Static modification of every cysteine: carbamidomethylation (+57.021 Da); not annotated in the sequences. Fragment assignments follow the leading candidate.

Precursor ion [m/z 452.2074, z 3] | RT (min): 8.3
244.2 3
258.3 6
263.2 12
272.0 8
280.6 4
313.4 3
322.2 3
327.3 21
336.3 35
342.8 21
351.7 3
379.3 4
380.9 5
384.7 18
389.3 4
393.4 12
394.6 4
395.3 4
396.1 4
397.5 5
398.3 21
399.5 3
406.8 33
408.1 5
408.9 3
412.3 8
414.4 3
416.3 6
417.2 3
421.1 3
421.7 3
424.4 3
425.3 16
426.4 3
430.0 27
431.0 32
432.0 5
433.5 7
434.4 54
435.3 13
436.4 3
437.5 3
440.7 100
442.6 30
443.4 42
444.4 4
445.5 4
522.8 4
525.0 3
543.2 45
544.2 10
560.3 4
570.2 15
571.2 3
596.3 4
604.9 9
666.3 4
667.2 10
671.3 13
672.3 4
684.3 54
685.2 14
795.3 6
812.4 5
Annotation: 570.2 is y4, 684.3 is y5, 342.8 is y5 2+, 812.4 is y6, 406.8 is y6 2+, 272.0 is b2, 430.0 is b4, 543.2 is b5, 671.3 is b6, 336.3 is b6 2+, 393.4 is b7 2+, 604.9 is b10 2+, 667.2 is y5-NH3, 263.2 is b5-H2O 2+, 327.3 is b6-H2O 2+, 244.2 is a2, 544.2 is b5 iso1, 571.2 is y4 iso1, 672.3 is b6 iso1, 685.2 is y5 iso1
Sequences that fit:
  RDGTLQNEM[Oxidation]M[Oxidation]K (firm, 99%)
Mods: oxidation on M9 and oxidation on M10
Elemental formula: C52H91N17O21S2
Mass error: -1.0 ppm
Explained intensity: 43%
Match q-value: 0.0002
Precursor neutral mass: 1353.600 Da
Order not shown by the fragments: R1-D2, G3-T4, E8-M10

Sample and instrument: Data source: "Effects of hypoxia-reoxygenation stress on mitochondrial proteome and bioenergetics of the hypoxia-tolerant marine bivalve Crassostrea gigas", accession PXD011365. organism=Magallana gigas. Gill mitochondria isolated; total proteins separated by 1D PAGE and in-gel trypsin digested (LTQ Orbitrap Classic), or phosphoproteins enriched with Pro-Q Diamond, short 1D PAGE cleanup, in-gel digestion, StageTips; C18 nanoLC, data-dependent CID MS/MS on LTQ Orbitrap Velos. Conditions of this sample: material: gill mitochondria; extract: phosphoprotein-enriched mitochondrial proteins. Protein digestion was performed with trypsin. The peptide ions were fragmented by CID. Fragments were measured at unit resolution, so match them within 0.5 m/z.